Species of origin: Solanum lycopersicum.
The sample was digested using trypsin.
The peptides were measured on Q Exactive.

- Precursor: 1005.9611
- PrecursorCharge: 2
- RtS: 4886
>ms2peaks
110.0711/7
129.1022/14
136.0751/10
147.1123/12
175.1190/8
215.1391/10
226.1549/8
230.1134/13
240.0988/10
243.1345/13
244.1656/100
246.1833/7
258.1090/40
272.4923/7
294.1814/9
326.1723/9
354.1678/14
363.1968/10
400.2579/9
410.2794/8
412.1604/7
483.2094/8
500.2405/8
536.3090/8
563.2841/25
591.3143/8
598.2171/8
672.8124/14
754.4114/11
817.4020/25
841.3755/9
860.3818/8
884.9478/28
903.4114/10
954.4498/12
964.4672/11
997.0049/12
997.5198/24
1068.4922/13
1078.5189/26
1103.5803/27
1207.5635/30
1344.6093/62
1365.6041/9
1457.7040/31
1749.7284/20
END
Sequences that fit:
1. QEIEEQWNLYDGFDPK (99%)
Monoisotopic mass: 2009.9007 Da; Explained intensity: 42%; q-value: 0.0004; Protein: Sucrose-phosphate synthase (LOC101055611, H9BYP5); Protein's organism: Solanum lycopersicum; Measured neutral mass: 2009.908 Da
Matched peaks: 147.1123 (y1), 244.1656 (y2), 563.2841 (y5), 841.3755 (y7), 954.4498 (y8), 1068.4922 (y9), 258.1090 (b2), 500.2405 (b4), 129.1022 (y1-H2O), 226.1549 (y2-H2O), 1365.6041 (y11-NH3), 240.0988 (b2-H2O), 354.1678 (b3-NH3), 483.2094 (b4-NH3), 1749.7284 (b14-H2O), 230.1134 (a2), 136.0751 (imm Y)